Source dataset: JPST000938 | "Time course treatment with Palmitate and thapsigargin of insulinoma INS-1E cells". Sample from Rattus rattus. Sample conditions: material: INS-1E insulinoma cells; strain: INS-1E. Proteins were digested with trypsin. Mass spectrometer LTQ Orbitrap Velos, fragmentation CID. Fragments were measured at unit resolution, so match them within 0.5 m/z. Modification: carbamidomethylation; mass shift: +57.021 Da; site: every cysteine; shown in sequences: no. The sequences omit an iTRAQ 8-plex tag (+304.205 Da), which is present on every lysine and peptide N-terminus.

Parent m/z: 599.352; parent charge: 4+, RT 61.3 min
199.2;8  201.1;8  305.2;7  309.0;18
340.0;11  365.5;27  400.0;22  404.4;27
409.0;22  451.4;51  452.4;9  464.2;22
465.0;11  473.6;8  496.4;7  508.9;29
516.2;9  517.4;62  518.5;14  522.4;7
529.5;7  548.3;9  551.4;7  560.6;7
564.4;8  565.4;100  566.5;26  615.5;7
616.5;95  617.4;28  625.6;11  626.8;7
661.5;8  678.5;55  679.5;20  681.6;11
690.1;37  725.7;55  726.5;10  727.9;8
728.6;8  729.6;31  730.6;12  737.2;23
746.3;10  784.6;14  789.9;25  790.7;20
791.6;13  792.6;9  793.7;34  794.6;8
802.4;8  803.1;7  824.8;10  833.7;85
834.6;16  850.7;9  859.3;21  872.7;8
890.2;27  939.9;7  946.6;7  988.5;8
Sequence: VIVLSEAEEESLILNK
Assignment confidence: almost certain, 99%
Calculated monoisotopic mass: 2393.3879 Da; From protein: Nuclear pore complex protein Nup88 (Nup88, O08658); Order taken from the database: none
Marked peaks:
- y3(2+), 340.0
- b1, 404.4
- y1, 451.4
- y1 13C, 452.4
- y6(2+), 496.4
- b2, 517.4
- b2 13C, 518.5
- y2-NH3, 548.3
- b8-H2O(2+), 564.4
- y2, 565.4
- y2 13C, 566.5
- b3, 616.5
- b3 13C, 617.4
- y8(2+), 625.6
- y3-NH3, 661.5
- y3, 678.5
- y3 13C, 679.5
- y9(2+), 690.1
- y10(2+), 725.7
- b4, 729.6
- b4 13C, 730.6
- b11-H2O(2+), 737.2
- b11(2+), 746.3
- y11(2+), 789.9
- y4, 791.6
- y4 13C, 792.6
- b12-H2O(2+), 793.7
- y12(2+), 833.7
- b13(2+), 859.3
- y13(2+), 890.2
- y14(2+), 939.9